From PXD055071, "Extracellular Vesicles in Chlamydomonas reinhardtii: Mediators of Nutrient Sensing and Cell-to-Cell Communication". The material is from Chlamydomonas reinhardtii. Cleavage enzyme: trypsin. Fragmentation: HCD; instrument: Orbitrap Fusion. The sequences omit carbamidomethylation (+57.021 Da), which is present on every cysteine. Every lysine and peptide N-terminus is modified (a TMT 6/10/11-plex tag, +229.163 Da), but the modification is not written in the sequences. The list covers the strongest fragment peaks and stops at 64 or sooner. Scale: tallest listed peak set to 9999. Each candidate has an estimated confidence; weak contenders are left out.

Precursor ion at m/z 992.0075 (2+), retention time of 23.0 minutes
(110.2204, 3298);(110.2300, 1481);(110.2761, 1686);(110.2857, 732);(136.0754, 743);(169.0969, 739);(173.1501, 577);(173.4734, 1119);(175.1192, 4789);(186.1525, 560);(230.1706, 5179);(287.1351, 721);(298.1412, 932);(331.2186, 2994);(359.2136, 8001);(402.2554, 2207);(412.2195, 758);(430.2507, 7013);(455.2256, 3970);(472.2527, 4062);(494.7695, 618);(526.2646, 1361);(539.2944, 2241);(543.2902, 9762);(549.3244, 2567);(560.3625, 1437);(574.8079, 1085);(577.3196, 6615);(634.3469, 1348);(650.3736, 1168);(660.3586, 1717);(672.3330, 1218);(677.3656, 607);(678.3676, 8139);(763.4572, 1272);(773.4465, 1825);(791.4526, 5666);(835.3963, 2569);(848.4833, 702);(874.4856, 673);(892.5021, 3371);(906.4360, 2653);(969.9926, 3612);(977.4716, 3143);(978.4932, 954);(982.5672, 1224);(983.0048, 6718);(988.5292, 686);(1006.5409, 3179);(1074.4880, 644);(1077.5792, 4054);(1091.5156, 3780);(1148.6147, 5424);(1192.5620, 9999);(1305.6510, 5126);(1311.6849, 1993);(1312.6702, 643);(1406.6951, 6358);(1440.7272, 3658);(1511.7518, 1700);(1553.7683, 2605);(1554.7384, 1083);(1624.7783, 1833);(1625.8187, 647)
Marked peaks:
- y1 +R, 175.1192
- y4 +PAE, 472.2527
- y5 +A, 543.2902
- y6 +E, 672.3330
- y7 +Y, 835.3963
- y8 +A, 906.4360
- y9 +A, 977.4716
- y10 +N, 1091.5156
- y11 +T, 1192.5620
- y12 +I, 1305.6510
- y13 +T, 1406.6951
- y14 +F, 1553.7683
- b1 +E, 359.2136
- b2 +A, 430.2507
- b3 +F, 577.3196
- b4 +T, 678.3676
- b5 +I, 791.4526
- b6 +T, 892.5021
- b7 +N, 1006.5409
- b8 +A, 1077.5792
- b9 +A, 1148.6147
- b10 +Y, 1311.6849
- b11 +E, 1440.7272
- b12 +A, 1511.7518
- y2-NH3, 287.1351
- y4-NH3, 455.2256
- y5-NH3, 526.2646
- y10-NH3, 1074.4880
- b4-H2O, 660.3586
- b5-H2O, 773.4465
- b6-H2O, 874.4856
- b7-H2O, 988.5292
- a1, 331.2186
- a2, 402.2554
- a3, 549.3244
- a4, 650.3736
- a5, 763.4572
- parent-H2O^2, 983.0048
- internal-AP, 169.0969
- internal-EAP, 298.1412
- immonium Y, 136.0754
- intact tag, 230.1706
Putative peptide: EAFTITNAAYEAPAER - confident, 99%
Elemental formula: C85[13C]4H136N21[15N]O29
Precursor mass error: +2.8 ppm
Share of listed intensity explained: 84%
Backbone bonds with an ion: 13 of 15
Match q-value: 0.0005
From protein: Fibrocystin-L (CHLRE_07g340450v5, A0A2K3DKH4)
Organism: Chlamydomonas reinhardtii
Observed mass: 1982.000 Da